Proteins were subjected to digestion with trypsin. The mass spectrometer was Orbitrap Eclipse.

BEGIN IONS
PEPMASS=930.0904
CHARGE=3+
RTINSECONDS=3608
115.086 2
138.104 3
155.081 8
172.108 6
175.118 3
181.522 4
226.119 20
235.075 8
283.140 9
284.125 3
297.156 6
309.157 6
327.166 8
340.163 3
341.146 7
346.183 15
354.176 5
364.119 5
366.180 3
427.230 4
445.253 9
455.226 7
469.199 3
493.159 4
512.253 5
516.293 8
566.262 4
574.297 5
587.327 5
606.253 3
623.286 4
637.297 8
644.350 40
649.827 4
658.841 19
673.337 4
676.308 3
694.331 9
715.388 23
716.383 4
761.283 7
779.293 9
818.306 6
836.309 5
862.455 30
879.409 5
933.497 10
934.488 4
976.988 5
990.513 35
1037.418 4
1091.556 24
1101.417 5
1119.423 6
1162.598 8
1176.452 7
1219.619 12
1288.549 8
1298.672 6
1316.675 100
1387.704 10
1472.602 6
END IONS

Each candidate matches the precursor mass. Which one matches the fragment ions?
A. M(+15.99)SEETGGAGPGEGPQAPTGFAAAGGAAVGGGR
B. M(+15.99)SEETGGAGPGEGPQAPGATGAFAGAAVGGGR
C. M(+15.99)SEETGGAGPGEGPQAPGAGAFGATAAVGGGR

Answer: B
Looking at matched b and y ions, we get 19 for A, 25 for B and 20 for C.

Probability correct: 0.99
Ions assigned: y16 = 1316.675 | y8 = 644.350 | y12 = 990.513 | y10 = 862.455 | y13 = 1091.556 | y9 = 715.388 | internal-PQ = 226.119 | y16^2 = 658.841 | y4 = 346.183 | y15 = 1219.619 | y17 = 1387.704 | y11 = 933.497 | b8 = 779.293 | y5 = 445.253 | internal-GPQ = 283.140 | internal-GP = 155.081 | b2 = 235.075 | y6 = 516.293 | y14 = 1162.598 | internal-PGAT = 327.166 | internal-PGATGA = 455.226 | internal-GPGE = 341.146 | b8-H2O = 761.283 | b13 = 1176.452 | b16 = 1472.602 | internal-PQA = 297.156 | y16-H2O = 1298.672 | b9-H2O = 818.306 | b12 = 1119.423 | y23^2 = 976.988 | b12-H2O = 1101.417 | b3 = 364.119 | internal-GPQA = 354.176 | y7 = 587.327 | b9 = 836.309 | b4 = 493.159 | internal-PGEGPQ = 566.262 | internal-PGE = 284.125 | y1 = 175.118